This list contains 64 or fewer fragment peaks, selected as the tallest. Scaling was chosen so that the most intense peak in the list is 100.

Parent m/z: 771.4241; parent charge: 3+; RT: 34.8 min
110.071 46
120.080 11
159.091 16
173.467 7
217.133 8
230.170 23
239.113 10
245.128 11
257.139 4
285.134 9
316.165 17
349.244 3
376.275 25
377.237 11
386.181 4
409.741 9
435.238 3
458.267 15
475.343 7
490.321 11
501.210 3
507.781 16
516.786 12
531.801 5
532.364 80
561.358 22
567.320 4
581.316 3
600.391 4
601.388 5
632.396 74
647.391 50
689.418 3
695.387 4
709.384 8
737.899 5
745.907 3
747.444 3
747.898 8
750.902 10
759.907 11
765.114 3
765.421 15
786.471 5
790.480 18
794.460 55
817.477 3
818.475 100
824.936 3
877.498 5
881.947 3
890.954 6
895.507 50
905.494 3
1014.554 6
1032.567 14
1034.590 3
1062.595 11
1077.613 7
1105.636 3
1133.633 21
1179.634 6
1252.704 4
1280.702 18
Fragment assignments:
376.275	y1 +K[TMT6plex]
475.343	y2 +V
532.364	y3 +G
647.391	y4 +N[Deamidated]
794.460	y5 +F
895.507	y6 +T
1032.567	y7 +H
516.786	y7++
1179.634	y8 +F
747.898	y11++ +PFA
377.237	b1 +[TMT6plex]-F
490.321	b2 +L
561.358	b3 +A
632.396	b4 +A
818.475	b5 +W
1062.595	b7 +PF
1133.633	b8 +A
1280.702	b9 +F
709.384	b10++ +H
759.907	b11++ +T
890.954	b13++ +FN[Deamidated]
877.498	y6-H2O
1014.554	y7-H2O
507.781	y7-H2O++
581.316	y8-H2O++
750.902	b11-H2O++
881.947	b13-H2O++
349.244	a1
790.480	a5
1105.636	a8
1252.704	a9
765.421	precursor-H2O+++
217.133	internal-PF-CO
239.113	internal-HT
245.128	internal-PF
257.139	internal-FH-CO
285.134	internal-FH
316.165	internal-PFA
386.181	internal-FHT
501.210	internal-HTFN[Deamidated]
110.071	imm(H)
120.080	imm(F)
159.091	imm(W)
230.170	tag ion
Potential peptides:
1. [TMT6plex]-FLAAWPFAFHTFN[Deamidated]GVK[TMT6plex], confident, 99%
Mods: a TMT 6/10/11-plex tag on the N-terminus, deamidation on N13 and a TMT 6/10/11-plex tag on K16 | Elemental formula: C110[13C]8H164N22[15N]2O24 | Calculated mass: 2311.2559 Da | Bonds covered: 14 of 15 | Taxon: Chaetomium thermophilum

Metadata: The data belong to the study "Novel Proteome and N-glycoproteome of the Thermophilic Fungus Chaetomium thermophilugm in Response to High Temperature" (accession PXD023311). The sample under study is from Thermochaetoides thermophila. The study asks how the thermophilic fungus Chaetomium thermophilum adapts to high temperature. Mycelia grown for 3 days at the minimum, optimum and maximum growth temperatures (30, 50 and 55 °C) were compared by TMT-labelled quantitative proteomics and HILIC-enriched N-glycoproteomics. Sample details: strain: CGMCC 3.17990; material: mycelium; medium: CCM medium; time: 3 days growth; temperature: 30, 50 and 55 °C mixed in one TMT set; fraction: 16. Proteins were cut into peptides with trypsin. Note that the data were acquired on Q Exactive Plus with HCD fragmentation.